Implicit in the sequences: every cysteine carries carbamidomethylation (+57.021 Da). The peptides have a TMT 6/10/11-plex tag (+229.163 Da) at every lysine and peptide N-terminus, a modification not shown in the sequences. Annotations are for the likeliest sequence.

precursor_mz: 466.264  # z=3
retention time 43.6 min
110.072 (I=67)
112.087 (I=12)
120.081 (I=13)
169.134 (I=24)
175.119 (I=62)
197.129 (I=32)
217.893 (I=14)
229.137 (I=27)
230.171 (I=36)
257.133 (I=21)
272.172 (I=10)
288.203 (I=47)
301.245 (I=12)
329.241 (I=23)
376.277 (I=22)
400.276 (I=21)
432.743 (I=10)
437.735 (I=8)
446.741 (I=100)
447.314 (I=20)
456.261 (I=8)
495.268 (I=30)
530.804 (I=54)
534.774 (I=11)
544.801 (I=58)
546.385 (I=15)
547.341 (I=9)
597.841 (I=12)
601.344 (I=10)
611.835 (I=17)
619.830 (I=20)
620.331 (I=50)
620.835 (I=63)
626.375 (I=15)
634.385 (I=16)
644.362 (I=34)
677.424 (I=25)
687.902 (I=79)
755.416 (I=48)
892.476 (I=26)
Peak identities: none
Sequence: none found

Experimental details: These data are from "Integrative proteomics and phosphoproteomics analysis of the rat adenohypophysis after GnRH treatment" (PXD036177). The sample derives from Rattus norvegicus. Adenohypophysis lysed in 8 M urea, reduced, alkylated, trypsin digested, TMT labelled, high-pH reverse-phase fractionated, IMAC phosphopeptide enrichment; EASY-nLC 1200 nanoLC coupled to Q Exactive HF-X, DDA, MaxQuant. Sample conditions: material: adenohypophysis; multiplexed conditions: negative control and GnRH (gonadorelin) treated. Digestion: trypsin. The technique used to fragment the peptides was HCD.